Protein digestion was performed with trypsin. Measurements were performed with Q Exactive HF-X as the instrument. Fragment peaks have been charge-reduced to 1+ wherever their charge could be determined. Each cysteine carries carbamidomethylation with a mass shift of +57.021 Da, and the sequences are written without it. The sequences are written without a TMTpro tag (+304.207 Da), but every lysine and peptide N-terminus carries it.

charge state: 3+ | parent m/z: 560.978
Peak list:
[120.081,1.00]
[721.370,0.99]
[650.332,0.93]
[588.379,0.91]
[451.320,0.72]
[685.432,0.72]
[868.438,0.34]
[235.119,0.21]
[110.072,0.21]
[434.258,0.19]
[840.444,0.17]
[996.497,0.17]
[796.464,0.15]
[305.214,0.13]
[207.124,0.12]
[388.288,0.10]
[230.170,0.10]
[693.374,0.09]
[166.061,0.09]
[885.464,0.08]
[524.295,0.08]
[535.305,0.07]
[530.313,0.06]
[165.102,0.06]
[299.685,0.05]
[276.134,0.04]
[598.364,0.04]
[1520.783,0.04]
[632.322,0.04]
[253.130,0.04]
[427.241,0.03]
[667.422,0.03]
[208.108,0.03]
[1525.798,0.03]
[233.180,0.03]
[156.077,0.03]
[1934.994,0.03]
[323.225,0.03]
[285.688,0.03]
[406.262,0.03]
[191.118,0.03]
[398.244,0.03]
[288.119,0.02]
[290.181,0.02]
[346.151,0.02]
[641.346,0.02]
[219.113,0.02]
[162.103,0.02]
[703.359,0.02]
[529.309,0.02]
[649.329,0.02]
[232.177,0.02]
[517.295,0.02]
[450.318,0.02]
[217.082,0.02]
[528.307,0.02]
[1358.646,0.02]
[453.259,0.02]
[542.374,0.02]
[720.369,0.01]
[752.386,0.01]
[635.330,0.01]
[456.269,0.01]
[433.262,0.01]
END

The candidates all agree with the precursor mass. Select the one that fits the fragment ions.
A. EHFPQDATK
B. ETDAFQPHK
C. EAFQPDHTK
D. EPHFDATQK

B - ETDAFQPHK. Matches among the b and y ions: 2 for A, 9 for B, 2 for C and 2 for D.

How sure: firm
Assigned peaks: 451.320 [y1 +K], 588.379 [y2 +H], 685.432 [y3 +P], 434.258 [b1 +E], 535.305 [b2 +T], 650.332 [b3 +D], 721.370 [b4 +A], 868.438 [b5 +F], 996.497 [b6 +Q], 667.422 [y3-H2O], 796.464 [y4-NH3], 517.295 [b2-H2O], 632.322 [b3-H2O], 703.359 [b4-H2O], 406.262 [a1], 693.374 [a4], 840.444 [a5], 191.118 [internal AF-CO], 207.124 [internal PH-CO], 217.082 [internal TD], 219.113 [internal AF], 235.119 [internal PH], 276.134 [internal FQ], 288.119 [internal TDA], 110.072 [H immonium], 120.081 [F immonium], 305.214 [tag ion]